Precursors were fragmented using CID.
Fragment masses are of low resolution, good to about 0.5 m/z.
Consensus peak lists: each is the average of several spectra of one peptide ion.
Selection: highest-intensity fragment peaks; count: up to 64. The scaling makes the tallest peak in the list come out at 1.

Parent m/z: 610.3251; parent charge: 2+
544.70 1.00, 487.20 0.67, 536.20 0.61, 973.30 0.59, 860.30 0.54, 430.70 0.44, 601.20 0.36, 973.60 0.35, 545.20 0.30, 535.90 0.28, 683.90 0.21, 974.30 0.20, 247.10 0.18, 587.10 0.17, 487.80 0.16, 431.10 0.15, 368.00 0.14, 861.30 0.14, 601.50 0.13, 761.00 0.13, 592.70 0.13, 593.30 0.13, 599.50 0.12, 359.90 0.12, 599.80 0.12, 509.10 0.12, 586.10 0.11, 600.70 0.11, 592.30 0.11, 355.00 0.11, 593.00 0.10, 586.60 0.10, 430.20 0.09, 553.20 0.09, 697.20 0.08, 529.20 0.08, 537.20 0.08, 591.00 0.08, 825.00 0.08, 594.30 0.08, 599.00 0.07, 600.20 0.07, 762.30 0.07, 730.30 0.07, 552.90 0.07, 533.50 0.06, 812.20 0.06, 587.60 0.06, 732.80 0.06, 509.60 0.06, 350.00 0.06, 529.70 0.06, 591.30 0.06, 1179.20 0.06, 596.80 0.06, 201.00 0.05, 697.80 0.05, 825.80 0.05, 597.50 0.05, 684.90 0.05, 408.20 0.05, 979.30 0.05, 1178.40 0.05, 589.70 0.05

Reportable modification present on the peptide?
No modifications to list.

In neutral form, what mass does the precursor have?
1218.636 Da, calculated as (m/z − 1.00728) × 2.

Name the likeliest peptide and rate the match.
{"HAAQQPQVLDI": "high, 99%"}

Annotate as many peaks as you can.
247.10 is y2, 359.90 is y3, 408.20 is b4, 430.70 is b8^2, 487.20 is b9^2, 536.20 is b5, 537.20 is b5 iso1, 544.70 is b10^2, 587.10 is y5, 601.20 is parent-H2O^2, 761.00 is b7, 812.20 is y7, 860.30 is b8, 861.30 is b8 iso1, 973.30 is b9

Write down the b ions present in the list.
b4, b5, b7, b8, b9 and b10.